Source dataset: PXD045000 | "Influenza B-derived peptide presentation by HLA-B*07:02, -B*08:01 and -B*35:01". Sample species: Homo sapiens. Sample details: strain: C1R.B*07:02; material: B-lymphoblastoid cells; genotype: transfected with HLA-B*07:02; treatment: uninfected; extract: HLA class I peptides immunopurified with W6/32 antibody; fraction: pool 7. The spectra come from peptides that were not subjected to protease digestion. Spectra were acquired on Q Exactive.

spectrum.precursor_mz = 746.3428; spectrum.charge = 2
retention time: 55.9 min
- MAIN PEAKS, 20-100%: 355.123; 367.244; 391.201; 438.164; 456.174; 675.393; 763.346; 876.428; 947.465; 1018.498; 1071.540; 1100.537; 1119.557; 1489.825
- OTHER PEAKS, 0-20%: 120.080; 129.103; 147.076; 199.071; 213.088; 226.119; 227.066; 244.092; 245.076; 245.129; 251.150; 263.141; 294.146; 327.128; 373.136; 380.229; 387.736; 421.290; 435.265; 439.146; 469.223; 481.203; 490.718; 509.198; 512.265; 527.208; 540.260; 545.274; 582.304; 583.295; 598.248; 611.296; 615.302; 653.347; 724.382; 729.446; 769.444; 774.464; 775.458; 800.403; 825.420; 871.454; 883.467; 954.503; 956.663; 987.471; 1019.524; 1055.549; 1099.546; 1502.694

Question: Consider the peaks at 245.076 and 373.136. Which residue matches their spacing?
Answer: The gap equals 128.060 and corresponds to glutamine (Q), which has a residue mass of 128.059.

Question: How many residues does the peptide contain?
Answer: Residue count: 13.

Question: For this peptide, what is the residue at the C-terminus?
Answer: Glutamate (E).

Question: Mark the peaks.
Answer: y4 at 545.274, y6 at 763.346, y7 at 876.428, y8 at 947.465, y9 at 1018.498, y10 at 1119.557, b2 at 245.076, b3 at 373.136, y8-CH4SO at 883.467, y9-CH4SO at 954.503, y10-CH4SO at 1055.549, y11-H2O^2+ at 615.302, b2-H2O at 227.066, b3-H2O at 355.123, b4-H2O at 456.174, b5-H2O at 527.208, b6-H2O at 598.248, LM[+15.9949]AH internal at 469.223, F immonium at 120.080

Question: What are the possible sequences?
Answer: {"EDQTAALM[+15.9949]AHLFE": "99%"}

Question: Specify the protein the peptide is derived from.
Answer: Next to BRCA1 gene 1 protein (NBR1, Q14596), residues 914 to 926.

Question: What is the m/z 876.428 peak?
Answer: You are looking at y7 at m/z 876.428, which corresponds to the last 7 residues (LMAHLFE), charge 1+.

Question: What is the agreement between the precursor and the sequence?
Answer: The deviation from the calculated m/z of 746.3428 is -0.1 ppm.